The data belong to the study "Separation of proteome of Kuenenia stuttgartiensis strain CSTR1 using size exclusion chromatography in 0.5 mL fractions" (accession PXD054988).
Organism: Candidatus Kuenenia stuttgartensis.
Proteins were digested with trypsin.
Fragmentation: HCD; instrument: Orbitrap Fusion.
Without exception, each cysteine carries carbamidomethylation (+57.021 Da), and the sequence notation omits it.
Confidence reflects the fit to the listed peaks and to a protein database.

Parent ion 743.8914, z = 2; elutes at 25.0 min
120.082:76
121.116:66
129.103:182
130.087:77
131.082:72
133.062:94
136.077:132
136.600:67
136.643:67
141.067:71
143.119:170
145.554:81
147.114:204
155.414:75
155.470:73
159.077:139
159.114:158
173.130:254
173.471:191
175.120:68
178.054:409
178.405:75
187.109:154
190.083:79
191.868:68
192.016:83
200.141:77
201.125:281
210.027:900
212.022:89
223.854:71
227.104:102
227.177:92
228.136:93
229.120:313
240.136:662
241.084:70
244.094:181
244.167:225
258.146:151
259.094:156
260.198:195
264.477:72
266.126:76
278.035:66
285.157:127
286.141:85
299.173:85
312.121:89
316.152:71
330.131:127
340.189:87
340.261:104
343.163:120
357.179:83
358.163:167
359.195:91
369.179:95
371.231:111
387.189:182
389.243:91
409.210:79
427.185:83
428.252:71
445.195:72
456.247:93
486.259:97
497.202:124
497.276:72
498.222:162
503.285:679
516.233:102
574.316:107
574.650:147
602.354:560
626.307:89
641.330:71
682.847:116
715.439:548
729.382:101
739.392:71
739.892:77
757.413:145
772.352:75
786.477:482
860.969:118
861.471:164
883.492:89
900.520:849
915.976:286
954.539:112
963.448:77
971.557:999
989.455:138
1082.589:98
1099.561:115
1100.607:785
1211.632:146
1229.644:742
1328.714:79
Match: ASVEEANALVNEIK (99%)
PTMs: none
Theoretical neutral mass: 1485.7675 Da
Error: +0.5 ppm
Intensity explained: 63%
Cleavages seen: 12 of 13
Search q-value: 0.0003
From protein: Uncharacterized protein (KsCSTR_14590, Q1Q1C8)
Residues: 64-77
Protein's organism: Kuenenia stuttgartiensis
Matched peaks: 129.103 [y1-H2O+]; 130.087 [y1-NH3+]; 131.082 [a2+]; 141.067 [b2-H2O+]; 147.114 [y1+]; 159.077 [b2+]; 159.114 [int SV-CO]; 187.109 [int SV]; 201.125 [int VE-CO]; 229.120 [int VE]; 240.136 [b3-H2O+]; 241.084 [int EE-H2O]; 244.094 [int NE]; 258.146 [b3+]; 259.094 [int EE]; 260.198 [y2+]; 299.173 [int NAL]; 312.121 [int EEA-H2O]; 316.152 [int SVE]; 330.131 [int EEA]; 343.163 [int VNE]; 357.179 [int NEI]; 358.163 [int VEE]; 359.195 [a4+]; 369.179 [b4-H2O+]; 371.231 [y3-H2O+]; 387.189 [b4+]; 389.243 [y3+]; 445.195 [int SVEE]; 456.247 [int LVNE]; 486.259 [y4-NH3+]; 498.222 [b5-H2O+]; 503.285 [y4+]; 516.233 [b5+]; 602.354 [y5+]; 715.439 [y6+]; 772.352 [b8+]; 786.477 [y7+]; 883.492 [y8-NH3+]; 900.520 [y8+]; 954.539 [y9-NH3+]; 971.557 [y9+]; 1082.589 [y10-H2O+]; 1100.607 [y10+]; 1211.632 [y11-H2O+]; 1229.644 [y11+]; 1328.714 [y12+]